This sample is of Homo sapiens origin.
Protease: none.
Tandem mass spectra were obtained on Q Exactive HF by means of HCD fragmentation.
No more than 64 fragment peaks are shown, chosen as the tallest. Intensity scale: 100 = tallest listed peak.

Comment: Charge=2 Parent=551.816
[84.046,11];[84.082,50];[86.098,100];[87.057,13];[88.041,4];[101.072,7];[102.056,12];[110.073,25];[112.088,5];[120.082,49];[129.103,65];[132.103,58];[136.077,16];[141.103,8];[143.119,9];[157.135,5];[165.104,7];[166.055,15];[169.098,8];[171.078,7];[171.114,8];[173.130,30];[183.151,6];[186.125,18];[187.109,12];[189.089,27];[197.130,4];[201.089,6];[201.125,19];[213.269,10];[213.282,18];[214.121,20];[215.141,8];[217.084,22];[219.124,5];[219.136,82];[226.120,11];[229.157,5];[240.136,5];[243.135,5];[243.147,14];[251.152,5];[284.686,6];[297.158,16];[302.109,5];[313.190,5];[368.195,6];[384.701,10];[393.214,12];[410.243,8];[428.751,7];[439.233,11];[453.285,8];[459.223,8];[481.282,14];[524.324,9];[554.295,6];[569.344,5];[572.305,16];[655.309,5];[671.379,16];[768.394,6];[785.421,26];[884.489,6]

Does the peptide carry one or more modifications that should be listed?
No, none.

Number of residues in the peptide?
Residues: 10.

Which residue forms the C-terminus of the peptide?
Leucine or isoleucine [L/I].

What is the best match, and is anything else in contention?
SENKIVNVSL [99%]

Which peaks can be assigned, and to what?
86.098 [L/I immonium], 219.136 [y(2)], 132.103 [y(1)], 84.082 [K-NH3 immonium], 189.089 [a(2)], 785.421 [b(7)], 217.084 [b(2)], 214.121 [int VN], 201.125 [y(2)-H2O], 186.125 [int VN-CO], 671.379 [b(6)], 572.305 [b(5)], 243.147 [int NK], 87.057 [N immonium], 393.214 [b(7) 2+], 102.056 [E immonium], 187.109 [int VS], 84.046 [E-H2O immonium], 384.701 [b(7)-NH3 2+], 169.098 [int VS-H2O], 459.223 [b(4)], 884.489 [b(8)], 768.394 [b(7)-NH3], 554.295 [b(5)-H2O], 313.190 [int VNV]